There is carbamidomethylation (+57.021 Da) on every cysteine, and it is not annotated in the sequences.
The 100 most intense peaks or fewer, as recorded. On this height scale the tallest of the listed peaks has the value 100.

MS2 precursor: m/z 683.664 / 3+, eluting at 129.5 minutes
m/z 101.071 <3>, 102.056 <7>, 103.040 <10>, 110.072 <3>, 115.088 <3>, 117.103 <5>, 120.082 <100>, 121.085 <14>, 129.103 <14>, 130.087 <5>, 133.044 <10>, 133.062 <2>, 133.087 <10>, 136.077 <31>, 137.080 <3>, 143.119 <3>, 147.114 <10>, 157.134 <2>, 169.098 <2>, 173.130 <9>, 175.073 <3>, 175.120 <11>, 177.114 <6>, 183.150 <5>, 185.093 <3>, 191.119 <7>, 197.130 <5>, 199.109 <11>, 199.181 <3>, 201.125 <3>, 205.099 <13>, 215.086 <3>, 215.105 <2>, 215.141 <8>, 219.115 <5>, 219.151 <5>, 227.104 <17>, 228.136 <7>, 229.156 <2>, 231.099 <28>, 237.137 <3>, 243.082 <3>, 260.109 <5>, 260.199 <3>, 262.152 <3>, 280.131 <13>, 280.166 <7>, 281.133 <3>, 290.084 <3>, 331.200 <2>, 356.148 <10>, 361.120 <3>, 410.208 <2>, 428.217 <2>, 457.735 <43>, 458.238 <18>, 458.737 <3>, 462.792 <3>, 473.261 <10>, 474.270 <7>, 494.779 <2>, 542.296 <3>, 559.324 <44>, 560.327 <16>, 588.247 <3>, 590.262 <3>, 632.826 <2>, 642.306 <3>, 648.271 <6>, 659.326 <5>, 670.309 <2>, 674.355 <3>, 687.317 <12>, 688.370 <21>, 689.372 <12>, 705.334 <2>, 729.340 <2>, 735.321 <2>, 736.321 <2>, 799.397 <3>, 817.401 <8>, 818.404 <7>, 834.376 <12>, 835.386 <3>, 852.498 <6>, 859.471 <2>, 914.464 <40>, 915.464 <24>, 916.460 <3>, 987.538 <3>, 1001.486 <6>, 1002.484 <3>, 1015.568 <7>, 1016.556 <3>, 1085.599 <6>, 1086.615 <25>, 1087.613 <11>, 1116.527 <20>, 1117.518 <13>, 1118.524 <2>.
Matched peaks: 175.120 [y1 +R], 262.152 [y2 +S], 559.324 [y5 +PSL], 280.166 [y5^2], 688.370 [y6 +E], 817.401 [y7 +E], 914.464 [y8 +P], 457.735 [y8^2], 1001.486 [y9 +S], 1116.527 [y10 +N[Deamidated]], 260.109 [b2 +VC], 687.317 [b7], 834.376 [b8 +F], 542.296 [y5-NH3], 799.397 [y7-H2O], 659.326 [a7], 173.130 [int SL-CO], 185.093 [int SP], 199.109 [int PE-CO], 201.125 [int SL], 215.105 [int VN[Deamidated]], 227.104 [int PE], 228.136 [int GGL], 290.084 [int CE], 356.148 [int PEE], 361.120 [int CEA], 102.056 [E immonium], 120.082 [F immonium], 133.044 [C(cam) immonium], 121.085 [F immonium M+1], 458.238 [y8^2 M+1], 458.737 [y8^2 M+2], 560.327 [y5 M+1], 689.372 [y6 M+1], 818.404 [y7 M+1], 835.386 [b8 M+1], 915.464 [y8 M+1], 916.460 [y8 M+2], 1002.484 [y9 M+1]
Leading candidate: VCEAGGLFVN[Deamidated]SPEEPSLSR
Probability: 0.99
Other possibilities: -
PTMs: deamidation on N10
Molecular formula: C87H137N23O32S
Calculated mass: 2047.9521 Da
Cleavages seen: 11 of 18
Protein match: Bifunctional epoxide hydrolase 2 (EPHX2, P34913)
Protein's organism: Homo sapiens
Precursor neutral mass: 2047.970 Da
Order taken from the database: V1-C2, E3-L7, P15-L17

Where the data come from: Organism: Homo sapiens. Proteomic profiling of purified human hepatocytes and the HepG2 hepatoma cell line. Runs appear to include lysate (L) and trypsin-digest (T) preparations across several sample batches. Proteins were cut into peptides with trypsin. Fragmentation by HCD.